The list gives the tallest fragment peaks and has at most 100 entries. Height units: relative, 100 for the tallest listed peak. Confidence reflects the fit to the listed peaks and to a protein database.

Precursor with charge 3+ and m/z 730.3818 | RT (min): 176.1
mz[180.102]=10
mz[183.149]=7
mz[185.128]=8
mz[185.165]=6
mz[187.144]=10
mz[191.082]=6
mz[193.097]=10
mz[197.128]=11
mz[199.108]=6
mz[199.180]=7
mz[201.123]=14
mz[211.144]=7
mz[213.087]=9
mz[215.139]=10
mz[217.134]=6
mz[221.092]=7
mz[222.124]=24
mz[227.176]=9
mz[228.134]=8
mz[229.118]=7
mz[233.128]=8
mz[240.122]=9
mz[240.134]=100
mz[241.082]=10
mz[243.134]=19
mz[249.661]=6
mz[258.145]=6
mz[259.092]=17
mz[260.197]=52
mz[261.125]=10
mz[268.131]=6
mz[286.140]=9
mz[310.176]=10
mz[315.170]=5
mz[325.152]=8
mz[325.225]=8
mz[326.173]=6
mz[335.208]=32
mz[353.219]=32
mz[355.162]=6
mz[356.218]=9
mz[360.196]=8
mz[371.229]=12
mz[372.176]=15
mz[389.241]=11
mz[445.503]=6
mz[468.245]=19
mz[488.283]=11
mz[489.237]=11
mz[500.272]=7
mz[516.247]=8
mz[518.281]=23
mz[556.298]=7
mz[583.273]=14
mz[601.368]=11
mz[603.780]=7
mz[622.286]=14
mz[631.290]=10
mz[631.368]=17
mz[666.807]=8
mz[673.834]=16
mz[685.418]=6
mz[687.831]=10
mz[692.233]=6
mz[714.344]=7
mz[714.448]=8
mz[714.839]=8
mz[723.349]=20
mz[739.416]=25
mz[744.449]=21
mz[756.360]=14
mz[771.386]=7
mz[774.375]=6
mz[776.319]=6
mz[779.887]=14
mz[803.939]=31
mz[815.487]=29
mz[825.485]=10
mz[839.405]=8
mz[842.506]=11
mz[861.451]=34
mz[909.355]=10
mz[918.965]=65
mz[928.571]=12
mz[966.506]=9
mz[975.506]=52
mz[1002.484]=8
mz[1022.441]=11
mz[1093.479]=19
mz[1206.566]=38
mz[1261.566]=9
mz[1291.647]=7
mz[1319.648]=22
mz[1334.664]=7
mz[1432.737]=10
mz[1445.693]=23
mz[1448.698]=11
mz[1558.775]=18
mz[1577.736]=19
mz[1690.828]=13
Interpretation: [Gln->pyro-Glu]-QKIDDEYRETLALIEELK
Confidence: 99%
Runners-up: none found
Modified residues: cyclisation to pyroglutamate on the N-terminus; Precursor error: -1.3 ppm; Explained intensity: 64%; Protein: DNA gyrase subunit A (gyrA, Q8KG27); Residues: 436-453; Organism: Chlorobaculum tepidum; Order taken from the database: Q1-K2, Y7-R8, E9-T10, L17-K18
Identified fragments: y(2) 260.197, y(3) 389.241, y(4) 518.281, y(5) 631.368, y(6) 744.449, y(7) 815.487, y(8) 928.571, y(12) 2+ 739.416, y(13) 2+ 803.939, y(14) 2+ 861.451, y(15) 2+ 918.965, y(16) 2+ 975.506, b(2) 240.134, b(3) 353.219, b(4) 468.245, b(5) 583.273, b(8) 2+ 516.247, b(10) 1261.566, b(10) 2+ 631.290, b(11) 2+ 687.831, b(12) 1445.693, b(12) 2+ 723.349, b(13) 1558.775, b(13) 2+ 779.887, y(3)-H2O 371.229, y(4)-H2O 500.272, y(16)-H2O 2+ 966.506, b(2)-H2O 222.124, b(3)-H2O 335.208, b(10)-H2O 2+ 622.286, b(12)-H2O 2+ 714.344, b(12)-NH3 2+ 714.839, a(3) 325.225, internal LA 185.128, internal TL-CO 187.144, internal TL-H2O 197.128, internal LI-CO 199.180, internal ID-CO 201.123, internal TL 215.139, internal LI 227.176, internal ID 229.118, internal EE-H2O 241.082, internal IE 243.134, internal EE 259.092, internal LIE 356.218, internal IEE 372.176
Likely interfering peptide: IM[Oxidation]VEPTSVEETIQILNNIK (3+, m/z 729.72): b(2) 261.125, b(3) 360.196, y(4) 488.283, b(4) 489.237, y(5) 601.368, y(6) 714.448, b(7) 774.375, y(7) 842.506, b(9) 1002.484

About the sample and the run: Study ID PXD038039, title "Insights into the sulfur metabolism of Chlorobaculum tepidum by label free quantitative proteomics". Derived from Chlorobaculum tepidum TLS. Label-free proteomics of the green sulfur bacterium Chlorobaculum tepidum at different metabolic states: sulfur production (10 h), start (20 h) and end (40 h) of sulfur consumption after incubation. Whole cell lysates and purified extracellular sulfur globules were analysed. The peptides come from proteins digested with trypsin. How were the ions fragmented? By HCD.